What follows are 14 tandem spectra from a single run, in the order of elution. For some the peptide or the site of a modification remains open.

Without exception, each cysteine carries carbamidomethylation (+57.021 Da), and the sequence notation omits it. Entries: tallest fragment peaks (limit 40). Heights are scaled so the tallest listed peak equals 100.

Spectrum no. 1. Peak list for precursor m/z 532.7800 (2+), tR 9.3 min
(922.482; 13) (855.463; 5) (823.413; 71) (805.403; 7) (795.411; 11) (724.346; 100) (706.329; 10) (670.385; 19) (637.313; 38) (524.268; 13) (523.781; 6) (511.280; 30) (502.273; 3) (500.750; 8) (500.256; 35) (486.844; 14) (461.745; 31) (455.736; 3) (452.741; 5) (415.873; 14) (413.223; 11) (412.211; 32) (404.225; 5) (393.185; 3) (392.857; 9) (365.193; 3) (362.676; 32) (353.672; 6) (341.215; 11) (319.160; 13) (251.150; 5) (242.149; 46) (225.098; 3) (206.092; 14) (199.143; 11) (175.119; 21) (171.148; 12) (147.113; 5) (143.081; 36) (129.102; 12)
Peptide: (carb)-VVVSHSTHR
Match confidence: 99%
Could also be: none close
Annotation: 143.081 is b1; 171.148 is int. VV-CO; 175.119 is y1; 199.143 is int. VV; 225.098 is int. SH; 242.149 is b2; 319.160 is y5 2+; 341.215 is b3; 353.672 is y6-H2O 2+; 362.676 is y6 2+; 412.211 is y7 2+; 413.223 is y3; 452.741 is y8-H2O 2+; 461.745 is y8 2+; 500.256 is y4; 523.781 is parent-H2O 2+; 524.268 is parent-NH3 2+; 637.313 is y5; 706.329 is y6-H2O; 724.346 is y6; 805.403 is y7-H2O; 823.413 is y7; 922.482 is y8

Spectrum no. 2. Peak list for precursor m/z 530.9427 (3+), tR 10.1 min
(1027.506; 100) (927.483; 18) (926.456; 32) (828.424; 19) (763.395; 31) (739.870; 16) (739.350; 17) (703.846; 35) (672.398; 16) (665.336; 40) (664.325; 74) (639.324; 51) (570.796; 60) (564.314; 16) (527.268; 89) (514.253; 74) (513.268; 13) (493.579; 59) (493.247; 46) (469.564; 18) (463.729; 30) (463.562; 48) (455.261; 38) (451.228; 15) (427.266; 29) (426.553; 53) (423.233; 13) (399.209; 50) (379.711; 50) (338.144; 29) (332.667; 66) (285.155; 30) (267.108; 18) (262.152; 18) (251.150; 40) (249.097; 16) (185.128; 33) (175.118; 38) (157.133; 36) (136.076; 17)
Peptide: LAQ(deam)HITYVHQHSR
Match confidence: 99%
Could also be: none close
Annotation: 136.076 is imm Y; 157.133 is a2; 175.118 is y1; 185.128 is b2; 251.150 is int. HI; 262.152 is y2; 267.108 is int. Q(deam)H; 332.667 is y5 2+; 338.144 is int. AQ(deam)H; 399.209 is y3; 423.233 is a4; 426.553 is y10 3+; 451.228 is b4; 463.729 is y7 2+; 469.564 is y11 3+; 493.247 is y12 3+; 493.579 is y12 3+ isotope; 514.253 is y8 2+; 527.268 is y4; 564.314 is b5; 570.796 is y9 2+; 639.324 is y10 2+; 664.325 is y5; 665.336 is b11 2+; 703.846 is y11 2+; 763.395 is y6; 828.424 is b7; 926.456 is y7; 927.483 is b8; 1027.506 is y8

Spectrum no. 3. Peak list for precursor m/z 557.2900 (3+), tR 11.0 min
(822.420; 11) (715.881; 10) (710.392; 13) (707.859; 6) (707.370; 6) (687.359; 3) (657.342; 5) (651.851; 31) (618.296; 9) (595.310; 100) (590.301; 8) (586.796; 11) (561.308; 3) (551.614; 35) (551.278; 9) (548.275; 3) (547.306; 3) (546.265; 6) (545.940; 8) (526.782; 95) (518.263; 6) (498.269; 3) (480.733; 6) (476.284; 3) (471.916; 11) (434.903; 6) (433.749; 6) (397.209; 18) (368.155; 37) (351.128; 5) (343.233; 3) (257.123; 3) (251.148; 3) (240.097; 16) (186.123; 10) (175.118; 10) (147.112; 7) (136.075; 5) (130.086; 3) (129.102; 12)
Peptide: (pyro)-QQQLHGERPHLTSR
Match confidence: 99%
Could also be: none close
Annotation: 175.118 is y1; 240.097 is b2; 251.148 is int. LH; 257.123 is int. QQ; 351.128 is b3-NH3; 368.155 is b3; 433.749 is y7 2+; 434.903 is y11 3+; 476.284 is y4; 480.733 is b8 2+; 498.269 is y8 2+; 518.263 is y9-NH3 2+; 526.782 is y9 2+; 551.278 is parent-H2O 3+; 551.614 is parent-NH3 3+; 586.796 is y10-NH3 2+; 590.301 is a5; 595.310 is y10 2+; 618.296 is b5; 651.851 is y11 2+; 707.370 is y12-NH3 2+; 710.392 is y6; 715.881 is y12 2+

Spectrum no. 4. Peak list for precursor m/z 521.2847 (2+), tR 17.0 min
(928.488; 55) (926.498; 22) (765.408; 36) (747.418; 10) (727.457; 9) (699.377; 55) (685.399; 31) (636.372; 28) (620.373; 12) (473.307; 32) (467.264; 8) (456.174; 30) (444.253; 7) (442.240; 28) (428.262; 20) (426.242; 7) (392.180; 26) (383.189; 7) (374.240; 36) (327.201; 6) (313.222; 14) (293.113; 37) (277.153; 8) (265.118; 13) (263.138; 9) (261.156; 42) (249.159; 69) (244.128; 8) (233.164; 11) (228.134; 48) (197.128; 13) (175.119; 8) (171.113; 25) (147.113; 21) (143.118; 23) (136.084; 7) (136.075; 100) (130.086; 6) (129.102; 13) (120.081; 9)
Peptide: IYQ(deam)YVINK
Match confidence: 99%
Could also be: none close
Annotation: 129.102 is y1-H2O; 130.086 is y1-NH3; 136.075 is imm Y; 147.113 is y1; 228.134 is int. IN; 244.128 is y2-NH3; 249.159 is a2; 261.156 is y2; 263.138 is int. YV; 265.118 is int. YQ(deam)-CO; 277.153 is b2; 293.113 is int. YQ(deam); 327.201 is int. VIN; 374.240 is y3; 392.180 is int. Q(deam)YV; 456.174 is int. YQ(deam)Y; 473.307 is y4; 636.372 is y5; 765.408 is y6

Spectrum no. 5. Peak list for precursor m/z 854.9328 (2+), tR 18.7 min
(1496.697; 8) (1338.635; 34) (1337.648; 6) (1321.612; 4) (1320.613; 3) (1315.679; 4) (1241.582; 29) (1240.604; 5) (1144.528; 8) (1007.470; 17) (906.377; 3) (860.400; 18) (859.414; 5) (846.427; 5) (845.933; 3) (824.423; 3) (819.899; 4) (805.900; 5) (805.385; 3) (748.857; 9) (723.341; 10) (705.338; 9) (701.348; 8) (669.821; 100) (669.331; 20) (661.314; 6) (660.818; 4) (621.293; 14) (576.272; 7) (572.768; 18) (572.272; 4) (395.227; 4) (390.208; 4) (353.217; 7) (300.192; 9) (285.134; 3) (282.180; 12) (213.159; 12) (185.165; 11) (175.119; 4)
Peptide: VLSAPPHFHFGQ(deam)TNR
Match confidence: 90%
Could also be: VLSAPPHFHFGQTN(deam)R - 5%
Annotation (best match): 175.119 is y1; 185.165 is a2; 213.159 is b2; 282.180 is b3-H2O; 285.134 is int. HF; 300.192 is b3; 353.217 is b4-H2O; 390.208 is y3; 572.768 is y9 2+; 576.272 is y5; 621.293 is y10 2+; 660.818 is y11-H2O 2+; 661.314 is y11-NH3 2+; 669.821 is y11 2+; 705.338 is y12 2+; 723.341 is y6; 748.857 is y13 2+; 845.933 is parent-H2O 2+; 846.427 is parent-NH3 2+; 860.400 is y7; 1007.470 is y8; 1144.528 is y9; 1241.582 is y10; 1320.613 is y11-H2O; 1321.612 is y11-NH3; 1338.635 is y11; 1496.697 is y13

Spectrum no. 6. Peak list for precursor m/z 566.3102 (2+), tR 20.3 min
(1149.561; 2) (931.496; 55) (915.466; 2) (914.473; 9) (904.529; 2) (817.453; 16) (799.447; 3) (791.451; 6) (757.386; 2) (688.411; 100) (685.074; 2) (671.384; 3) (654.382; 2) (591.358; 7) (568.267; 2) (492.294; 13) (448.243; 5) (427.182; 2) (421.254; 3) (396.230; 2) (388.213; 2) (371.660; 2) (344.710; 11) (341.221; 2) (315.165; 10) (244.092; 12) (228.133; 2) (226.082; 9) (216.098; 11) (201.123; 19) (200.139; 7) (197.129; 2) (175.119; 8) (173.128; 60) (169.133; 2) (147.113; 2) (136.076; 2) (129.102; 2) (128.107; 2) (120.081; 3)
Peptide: SINQ(deam)PVAFVR
Match confidence: 99%
Could also be: none close
Annotation: 120.081 is imm F; 169.133 is int. PV-CO; 173.128 is a2; 175.119 is y1; 197.129 is int. PV; 200.139 is int. IN-CO; 201.123 is b2; 216.098 is int. NQ(deam)-CO; 228.133 is int. IN; 244.092 is int. NQ(deam); 315.165 is b3; 344.710 is y6 2+; 421.254 is y3; 427.182 is b4-NH3; 492.294 is y4; 591.358 is y5; 671.384 is y6-NH3; 688.411 is y6; 817.453 is y7; 914.473 is y8-NH3; 931.496 is y8

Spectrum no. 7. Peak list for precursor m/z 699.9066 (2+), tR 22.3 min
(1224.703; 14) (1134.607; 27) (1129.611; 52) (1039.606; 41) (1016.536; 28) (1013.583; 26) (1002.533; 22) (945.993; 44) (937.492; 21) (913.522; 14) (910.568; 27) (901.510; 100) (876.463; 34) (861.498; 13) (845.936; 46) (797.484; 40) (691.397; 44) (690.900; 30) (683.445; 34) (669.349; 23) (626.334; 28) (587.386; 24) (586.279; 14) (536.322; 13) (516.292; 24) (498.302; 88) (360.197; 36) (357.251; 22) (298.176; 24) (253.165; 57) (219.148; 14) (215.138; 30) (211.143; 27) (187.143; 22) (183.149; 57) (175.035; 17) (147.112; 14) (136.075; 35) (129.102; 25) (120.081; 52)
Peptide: LRLDSIVIQ(deam)QGR
Match confidence: 99%
Could also be: none close
Annotation: 253.165 is b2-NH3; 360.197 is y3; 498.302 is b4; 690.900 is parent-H2O 2+; 691.397 is parent-NH3 2+; 797.484 is b7; 901.510 is y8; 910.568 is b8; 1016.536 is y9; 1039.606 is b9; 1129.611 is y10; 1224.703 is b11

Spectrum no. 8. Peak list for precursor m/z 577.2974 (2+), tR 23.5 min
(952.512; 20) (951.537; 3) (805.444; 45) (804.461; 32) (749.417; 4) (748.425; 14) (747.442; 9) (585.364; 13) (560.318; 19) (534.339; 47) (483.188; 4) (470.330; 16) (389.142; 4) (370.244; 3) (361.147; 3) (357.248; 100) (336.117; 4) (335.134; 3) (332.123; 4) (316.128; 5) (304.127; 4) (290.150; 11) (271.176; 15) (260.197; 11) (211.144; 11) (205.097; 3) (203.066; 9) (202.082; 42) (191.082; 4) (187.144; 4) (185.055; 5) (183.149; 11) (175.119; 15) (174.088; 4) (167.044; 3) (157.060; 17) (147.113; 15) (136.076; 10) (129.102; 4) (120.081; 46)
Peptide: SNFGYN(deam)IPLK
Match confidence: 99%
Could also be: none close
Annotation: 120.081 is imm F; 129.102 is y1-H2O; 136.076 is imm Y; 147.113 is y1; 174.088 is a2; 183.149 is int. IP-CO; 185.055 is b2-NH3; 202.082 is b2; 205.097 is int. FG; 211.144 is int. IP; 260.197 is y2; 332.123 is b3-NH3; 336.117 is int. GYN(deam); 357.248 is y3; 389.142 is b4-NH3; 470.330 is y4; 483.188 is int. FGYN(deam); 585.364 is y5; 748.425 is y6; 805.444 is y7; 952.512 is y8

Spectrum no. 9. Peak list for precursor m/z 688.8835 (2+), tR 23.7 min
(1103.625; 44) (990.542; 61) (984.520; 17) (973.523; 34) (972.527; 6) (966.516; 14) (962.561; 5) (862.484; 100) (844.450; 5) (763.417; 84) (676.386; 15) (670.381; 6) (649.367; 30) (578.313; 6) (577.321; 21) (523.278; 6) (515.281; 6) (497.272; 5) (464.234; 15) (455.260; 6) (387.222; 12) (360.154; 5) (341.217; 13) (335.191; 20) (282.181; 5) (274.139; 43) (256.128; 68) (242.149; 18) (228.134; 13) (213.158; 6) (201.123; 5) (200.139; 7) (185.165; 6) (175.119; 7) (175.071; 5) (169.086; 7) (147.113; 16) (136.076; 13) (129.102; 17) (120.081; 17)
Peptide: SSVLQVSVLQ(deam)STK
Match confidence: 99%
Could also be: none close
Annotation: 129.102 is y1-H2O; 147.113 is y1; 175.071 is b2; 185.165 is int. VL-CO; 200.139 is int. QV-CO; 213.158 is int. VL; 228.134 is int. QV; 242.149 is int. LQ; 256.128 is b3-H2O; 274.139 is b3; 335.191 is y3; 341.217 is int. VLQ; 387.222 is b4; 464.234 is y4; 497.272 is b5-H2O; 515.281 is b5; 577.321 is y5; 676.386 is y6; 763.417 is y7; 862.484 is y8; 972.527 is y9-H2O; 973.523 is y9-NH3; 990.542 is y9; 1103.625 is y10

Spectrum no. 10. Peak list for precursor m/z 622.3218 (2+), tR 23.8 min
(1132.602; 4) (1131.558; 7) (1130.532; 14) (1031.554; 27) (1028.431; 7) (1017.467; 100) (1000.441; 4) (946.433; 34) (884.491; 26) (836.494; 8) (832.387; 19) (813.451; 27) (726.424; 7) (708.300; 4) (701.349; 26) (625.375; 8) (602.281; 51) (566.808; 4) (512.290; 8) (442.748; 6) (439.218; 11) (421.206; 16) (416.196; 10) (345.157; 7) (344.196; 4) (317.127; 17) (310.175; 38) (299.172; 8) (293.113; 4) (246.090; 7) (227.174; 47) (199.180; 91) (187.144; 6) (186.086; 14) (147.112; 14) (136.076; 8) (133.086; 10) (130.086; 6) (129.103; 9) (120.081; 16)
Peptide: LLANMVYQ(deam)YK
Match confidence: 99%
Could also be: none close
Annotation: 129.103 is y1-H2O; 130.086 is y1-NH3; 136.076 is imm Y; 147.112 is y1; 186.086 is int. AN; 199.180 is a2; 227.174 is b2; 246.090 is int. NM; 293.113 is int. YQ(deam); 299.172 is int. LAN; 310.175 is y2; 317.127 is int. ANM; 345.157 is int. NMV; 416.196 is int. ANMV; 421.206 is y3-H2O; 439.218 is y3; 602.281 is y4; 701.349 is y5; 832.387 is y6; 946.433 is y7; 1000.441 is y8-NH3; 1017.467 is y8

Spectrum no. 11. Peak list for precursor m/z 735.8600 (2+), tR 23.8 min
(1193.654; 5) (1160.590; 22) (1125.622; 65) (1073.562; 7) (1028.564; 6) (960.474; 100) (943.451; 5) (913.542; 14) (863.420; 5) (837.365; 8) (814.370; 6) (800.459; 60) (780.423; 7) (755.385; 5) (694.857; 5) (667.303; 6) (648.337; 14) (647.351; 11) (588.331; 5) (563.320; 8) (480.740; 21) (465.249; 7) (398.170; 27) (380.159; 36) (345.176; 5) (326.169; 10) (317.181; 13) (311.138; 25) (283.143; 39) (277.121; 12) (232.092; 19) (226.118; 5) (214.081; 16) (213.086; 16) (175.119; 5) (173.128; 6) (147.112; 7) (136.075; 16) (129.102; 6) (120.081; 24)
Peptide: FYSLPQSPQ(deam)QFK
Match confidence: 40%
Could also be: FYSLPQSPQQ(deam)FK - 25%; FYSLPQ(deam)SPQQFK - 20%
Annotation (best match): 120.081 is imm F; 129.102 is y1-H2O; 136.075 is imm Y; 147.112 is y1; 226.118 is int. PQ; 283.143 is a2; 311.138 is b2; 380.159 is b3-H2O; 398.170 is b3; 480.740 is y8 2+; 648.337 is y5; 667.303 is int. PQSPQ(deam)Q; 863.420 is y7; 943.451 is y8-NH3; 960.474 is y8; 1073.562 is y9; 1160.590 is y10

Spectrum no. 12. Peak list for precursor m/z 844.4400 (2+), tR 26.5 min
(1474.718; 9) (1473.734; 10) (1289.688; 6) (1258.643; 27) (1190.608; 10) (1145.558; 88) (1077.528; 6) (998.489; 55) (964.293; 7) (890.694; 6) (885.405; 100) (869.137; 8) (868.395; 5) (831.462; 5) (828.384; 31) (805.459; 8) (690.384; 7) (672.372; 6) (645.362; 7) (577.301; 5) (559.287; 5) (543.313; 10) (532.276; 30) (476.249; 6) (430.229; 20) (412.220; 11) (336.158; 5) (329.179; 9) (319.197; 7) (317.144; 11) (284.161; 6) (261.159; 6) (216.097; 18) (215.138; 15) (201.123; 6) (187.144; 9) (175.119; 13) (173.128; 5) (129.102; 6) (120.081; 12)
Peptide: ITSQIFIGPTYYQ(deam)R
Match confidence: 99%
Could also be: none close
Annotation: 120.081 is imm F; 175.119 is y1; 187.144 is a2; 215.138 is b2; 216.097 is int. SQ; 261.159 is int. IF; 284.161 is b3-H2O; 317.144 is int. TSQ; 329.179 is int. SQI; 412.220 is b4-H2O; 430.229 is b4; 476.249 is int. SQIF; 543.313 is b5; 672.372 is b6-H2O; 690.384 is b6; 828.384 is y6; 885.405 is y7; 998.489 is y8; 1145.558 is y9; 1258.643 is y10; 1473.734 is y12

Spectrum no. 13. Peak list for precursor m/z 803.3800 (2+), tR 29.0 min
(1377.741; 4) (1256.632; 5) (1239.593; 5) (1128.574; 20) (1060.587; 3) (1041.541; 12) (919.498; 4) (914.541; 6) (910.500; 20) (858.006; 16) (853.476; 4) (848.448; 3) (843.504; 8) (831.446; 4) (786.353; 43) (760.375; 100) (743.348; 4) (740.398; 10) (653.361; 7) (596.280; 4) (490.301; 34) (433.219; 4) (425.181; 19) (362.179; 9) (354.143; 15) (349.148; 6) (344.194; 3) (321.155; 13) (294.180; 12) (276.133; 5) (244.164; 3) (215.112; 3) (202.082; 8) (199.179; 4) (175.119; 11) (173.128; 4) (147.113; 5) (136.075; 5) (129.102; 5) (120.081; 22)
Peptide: SGGFQSMGLSYPVFK picked at isotope +1
Match confidence: 75%
Could also be: SGGFQ(deam)SMGLSYPVFK - 15%
Annotation (best match): 120.081 is imm F; 129.102 is y1-H2O; 136.075 is imm Y; 147.113 is y1; 202.082 is b3; 294.180 is y2; 321.155 is a4; 344.194 is int. PVF; 349.148 is b4; 490.301 is y4; 653.361 is y5; 740.398 is y6; 853.476 is y7; 910.500 is y8; 1041.541 is y9; 1128.574 is y10; 1239.593 is y11-NH3; 1256.632 is y11

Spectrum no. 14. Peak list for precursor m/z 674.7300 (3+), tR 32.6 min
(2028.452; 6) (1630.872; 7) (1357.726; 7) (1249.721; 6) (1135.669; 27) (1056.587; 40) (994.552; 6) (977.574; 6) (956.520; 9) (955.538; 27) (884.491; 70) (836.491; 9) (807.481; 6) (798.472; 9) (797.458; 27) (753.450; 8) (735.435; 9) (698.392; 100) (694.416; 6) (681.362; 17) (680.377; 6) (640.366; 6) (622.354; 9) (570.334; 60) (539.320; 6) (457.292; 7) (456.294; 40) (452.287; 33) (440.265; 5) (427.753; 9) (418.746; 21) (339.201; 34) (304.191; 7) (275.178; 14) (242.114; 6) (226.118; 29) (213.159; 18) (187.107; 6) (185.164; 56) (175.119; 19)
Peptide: VLPQLISTITASVQNPALR picked at isotope +1
Match confidence: 90%
Could also be: none close
Annotation: 175.119 is y1; 185.164 is a2; 187.107 is int. SV; 213.159 is b2; 226.118 is int. PQ; 339.201 is int. LPQ; 452.287 is int. LPQL; 456.294 is y4; 539.320 is int. PQLIS; 570.334 is y5; 640.366 is int. PQLIST; 681.362 is y6-NH3; 698.392 is y6; 797.458 is y7; 884.491 is y8; 955.538 is y9; 1056.587 is y10; 1357.726 is y13

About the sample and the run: Species: Homo sapiens. Sample conditions: run type: fraction series; strain: HEK293; material: cells; fraction: 22. The protein sample was treated with trypsin for digestion. Fragmentation mode: HCD.